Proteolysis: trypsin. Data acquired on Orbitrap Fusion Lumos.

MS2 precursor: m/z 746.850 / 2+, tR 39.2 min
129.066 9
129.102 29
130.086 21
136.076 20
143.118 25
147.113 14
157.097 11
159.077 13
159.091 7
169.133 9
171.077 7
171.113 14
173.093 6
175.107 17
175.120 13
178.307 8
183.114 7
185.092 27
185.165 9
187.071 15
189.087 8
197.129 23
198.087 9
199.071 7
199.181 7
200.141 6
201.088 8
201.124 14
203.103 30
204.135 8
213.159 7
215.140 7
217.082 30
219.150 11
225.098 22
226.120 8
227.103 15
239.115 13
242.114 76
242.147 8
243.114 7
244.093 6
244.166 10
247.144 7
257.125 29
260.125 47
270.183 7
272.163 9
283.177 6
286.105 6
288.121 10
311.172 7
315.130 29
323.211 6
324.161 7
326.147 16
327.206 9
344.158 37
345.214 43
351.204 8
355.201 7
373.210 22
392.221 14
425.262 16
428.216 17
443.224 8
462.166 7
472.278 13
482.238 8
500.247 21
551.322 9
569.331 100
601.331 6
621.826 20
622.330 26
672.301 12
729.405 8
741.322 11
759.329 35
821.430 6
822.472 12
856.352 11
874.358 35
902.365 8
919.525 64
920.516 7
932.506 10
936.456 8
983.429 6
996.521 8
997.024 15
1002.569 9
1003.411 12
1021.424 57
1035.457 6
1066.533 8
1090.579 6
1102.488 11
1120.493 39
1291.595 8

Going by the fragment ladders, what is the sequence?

Precursor record: m/z 746.850 | charge 2+ | neutral mass 1491.685 Da.

y series | from C-terminus | start H2O + H+ (19.018):
y2 257.125: +238.107 = possibly H + T
y3 344.158: +87.033 = S
y4 443.224: +99.066 = V
y5 500.247: +57.023 = G
y7 672.301: +172.054 = possibly D + G
y8 759.329: +87.028 = S
y9 874.358: +115.029 = D
y10 1021.424: +147.066 = F
y11 1120.493: +99.069 = V
Subtract the last y ion from the whole peptide (MH+): 372.20 = a gap, left open

b ladder, starting at 1.007 for a proton, read from the N-terminus:
b2 203.103: +202.096 = possibly A + M, or C + V, or T + T
b3 260.125: +57.022 = G
b4 373.210: +113.085 = L/I
b5 472.278: +99.068 = V

Reading, N- to C-terminus: [202.096 Da]GLVFDS[172.054 Da]GVS[238.107 Da] (unresolved stretches are given as masses). L stands for leucine or isoleucine, which have the same mass.

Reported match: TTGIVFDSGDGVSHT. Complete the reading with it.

The gap of 202.096 is TT, calculated 202.095.
The gap of 172.054 is GD, calculated 172.048.
The gap of 238.107 is HT, calculated 238.107.
Total: 1491.684 Da calculated, 1491.685 Da from the precursor.

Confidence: confident
Peak identities: 175.107 is a2, 185.092 is b2-H2O, 203.103 is b2, 239.115 is y2-H2O, 242.114 is b3-H2O, 257.125 is y2, 260.125 is b3, 270.183 is internal GIV, 272.163 is internal TGI, 326.147 is y3-H2O, 344.158 is y3, 345.214 is a4, 355.201 is b4-H2O, 373.210 is b4, 443.224 is y4, 472.278 is b5, 482.238 is y5-H2O, 500.247 is y5, 601.331 is b6-H2O, 672.301 is y7, 741.322 is y8-H2O, 759.329 is y8, 856.352 is y9-H2O, 874.358 is y9, 1003.411 is y10-H2O, 1021.424 is y10, 1102.488 is y11-H2O, 1120.493 is y11